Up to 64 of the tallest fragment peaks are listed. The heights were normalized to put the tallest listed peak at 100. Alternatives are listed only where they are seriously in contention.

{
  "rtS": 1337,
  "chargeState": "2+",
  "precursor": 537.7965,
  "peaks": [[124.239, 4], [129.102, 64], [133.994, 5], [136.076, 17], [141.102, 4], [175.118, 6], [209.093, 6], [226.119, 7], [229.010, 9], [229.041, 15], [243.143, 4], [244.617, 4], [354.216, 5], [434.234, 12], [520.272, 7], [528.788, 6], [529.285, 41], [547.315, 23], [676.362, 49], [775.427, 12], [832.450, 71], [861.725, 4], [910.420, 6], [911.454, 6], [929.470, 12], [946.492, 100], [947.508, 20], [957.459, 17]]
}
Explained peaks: 175.118 -> y1 | 434.234 -> y4 | 547.315 -> y5 | 676.362 -> y6 | 775.427 -> y7 | 832.450 -> y8 | 946.492 -> y9 | 243.143 -> b2 | 929.470 -> y9-NH3 | 226.119 -> b2-NH3 | 528.788 -> precursor-H2O(2+) | 529.285 -> precursor-NH3(2+)
Proposed sequence: KNGVELSATR
Assignment confidence: firm, 99%
Modifications: none | Formula: C44H79N15O16 | Theoretical neutral mass: 1073.5829 Da | Error: -4.2 ppm | Matched intensity: 64% | Cleavages seen: 7 of 9 | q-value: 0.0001 | Source protein: Neuroplastin (NPTN, Q9Y639) | Residues: 186-195 | Taxon: Homo sapiens | Residues the ladder does not order: S7-T9

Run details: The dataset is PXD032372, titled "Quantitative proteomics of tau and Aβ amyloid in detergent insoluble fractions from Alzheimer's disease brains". Material from Homo sapiens was analysed. Sample details: material: frontal cortex; clinical group: Alzheimer's disease. The proteins underwent Lys-N digestion. The instrument was Orbitrap Eclipse, and the fragmentation method was HCD.